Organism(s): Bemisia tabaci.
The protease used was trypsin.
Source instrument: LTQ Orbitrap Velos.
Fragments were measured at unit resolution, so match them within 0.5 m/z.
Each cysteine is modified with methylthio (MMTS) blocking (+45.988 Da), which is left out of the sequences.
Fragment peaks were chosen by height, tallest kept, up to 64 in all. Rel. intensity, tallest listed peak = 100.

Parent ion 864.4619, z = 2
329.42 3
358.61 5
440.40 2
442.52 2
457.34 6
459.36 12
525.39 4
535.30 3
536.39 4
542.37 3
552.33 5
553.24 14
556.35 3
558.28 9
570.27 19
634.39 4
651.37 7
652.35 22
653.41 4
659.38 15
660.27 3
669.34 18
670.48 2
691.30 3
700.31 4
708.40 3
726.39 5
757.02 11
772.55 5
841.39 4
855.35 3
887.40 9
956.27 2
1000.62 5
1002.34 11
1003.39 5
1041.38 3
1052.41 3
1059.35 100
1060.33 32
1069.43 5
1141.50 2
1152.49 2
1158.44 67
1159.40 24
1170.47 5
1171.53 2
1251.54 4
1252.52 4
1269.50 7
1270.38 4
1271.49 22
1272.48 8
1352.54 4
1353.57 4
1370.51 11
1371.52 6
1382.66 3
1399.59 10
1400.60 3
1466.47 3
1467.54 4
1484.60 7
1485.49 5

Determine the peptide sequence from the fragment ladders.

The 2+ precursor at m/z 864.4619 corresponds to a neutral mass of 1726.909 Da.

From the C-terminus, the y series, with water plus one proton (19.018) as its origin:
y? 459.36: +440.34 = residues not identified by this step
y? 558.28: +98.92 = V
y? 659.38: +101.10 = T
y? 887.40: +228.02 = a gap consistent with D + L/I, or E + V, or M + P, or N + N
y? 1002.34: +114.94 = D
y? 1059.35: +57.01 = G
y? 1158.44: +99.09 = V
y? 1271.49: +113.05 = L/I
y? 1399.59: +128.10 = K/Q
Delta mass, final y ion to intact peptide (MH+): 328.33 = residues not identified by this step

Starting from a proton (1.007), the b series reads from the N-terminus:
b? 570.27: +569.26 = residues not identified by this step
b? 669.34: +99.07 = V
b? 726.39: +57.05 = G
b? 841.39: +115.00 = D
b? 956.27: +114.88 = D
b? 1069.43: +113.16 = L/I
b? 1170.47: +101.04 = T
b? 1269.50: +99.03 = V
b? 1370.51: +101.01 = T
b? 1484.60: +114.09 = N
From: last b ion; to: whole peptide (MH+ - H2O); difference: 225.31 = a gap consistent with K/Q + P

That gives <gap 328.33>(K/Q)LVGDDLTVTN<gap 225.31>; these steps do not settle the rest. L = Leu or Ile.

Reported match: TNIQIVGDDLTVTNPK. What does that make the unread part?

The gap of 328.33 is TNI, calculated 328.175.
The gap of 225.31 is PK, calculated 225.148.
The whole peptide comes to 1726.910 Da, against 1726.909 measured.

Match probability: 99%
Fragment matches:
- 459.36: y4
- 542.37: a5
- 552.33: b5-H2O
- 553.24: b5-NH3
- 558.28: y5
- 570.27: b5
- 651.37: b6-H2O
- 652.35: b6-NH3
- 653.41: b6-NH3 isotope
- 659.38: y6
- 660.27: y6 isotope
- 669.34: b6
- 670.48: b6 isotope
- 700.31: y13++
- 708.40: b7-H2O
- 726.39: b7
- 757.02: y14++
- 841.39: b8
- 855.35: precursor-H2O++
- 887.40: y8
- 956.27: b9
- 1002.34: y9
- 1003.39: y9 isotope
- 1052.41: b10-NH3
- 1059.35: y10
- 1060.33: y10 isotope
- 1069.43: b10
- 1141.50: y11-NH3
- 1152.49: b11-H2O
- 1158.44: y11
- 1159.40: y11 isotope
- 1170.47: b11
- 1171.53: b11 isotope
- 1251.54: b12-H2O
- 1269.50: b12
- 1270.38: b12 isotope
- 1271.49: y12
- 1272.48: y12 isotope
- 1352.54: b13-H2O
- 1353.57: b13-NH3
- 1370.51: b13
- 1371.52: b13 isotope
- 1382.66: y13-NH3
- 1399.59: y13
- 1400.60: y13 isotope
- 1467.54: b14-NH3
- 1484.60: b14
- 1485.49: b14 isotope